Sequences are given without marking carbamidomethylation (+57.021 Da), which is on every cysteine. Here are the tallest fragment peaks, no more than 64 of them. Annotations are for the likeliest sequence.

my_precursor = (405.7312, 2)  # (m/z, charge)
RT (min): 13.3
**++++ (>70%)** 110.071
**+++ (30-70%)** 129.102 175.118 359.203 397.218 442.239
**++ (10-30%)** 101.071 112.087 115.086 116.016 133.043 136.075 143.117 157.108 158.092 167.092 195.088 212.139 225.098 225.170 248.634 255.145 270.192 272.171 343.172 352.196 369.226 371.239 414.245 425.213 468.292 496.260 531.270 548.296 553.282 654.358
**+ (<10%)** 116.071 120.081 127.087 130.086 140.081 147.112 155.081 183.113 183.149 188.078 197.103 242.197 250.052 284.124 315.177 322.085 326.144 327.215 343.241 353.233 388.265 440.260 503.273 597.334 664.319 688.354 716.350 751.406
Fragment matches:
ion	m/z
y1 +R	175.118
y2 +P	272.171
y3 +P	369.226
y4 +V	468.292
y5 +E	597.334
y6 +G	654.358
b3 +RGE	343.172
b4 +V	442.239
y1-H2O	157.108
y1-NH3	158.092
y2-NH3	255.145
y3-NH3	352.196
b2-NH3	197.103
b3-NH3	326.144
b4-NH3	425.213
a3	315.177
a4	414.245
parent-NH3 2+	397.218
imm. R-NH3	112.087
Top hit: RGEVPPR (confidence 0.99)
Molecular formula: C34H59N13O10; Calculated mass: 809.4508 Da; Precursor mass error: -3.6 ppm; Explained intensity: 42%; Cleavages seen: 6 of 6; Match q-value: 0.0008; Organism: Homo sapiens; Neutral mass: 809.448 Da; Order taken from the database: none

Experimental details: The study's record names Mycobacterium tuberculosis and Homo sapiens. The protease here was trypsin. Peptides were fragmented with HCD and the spectra were recorded on Q Exactive.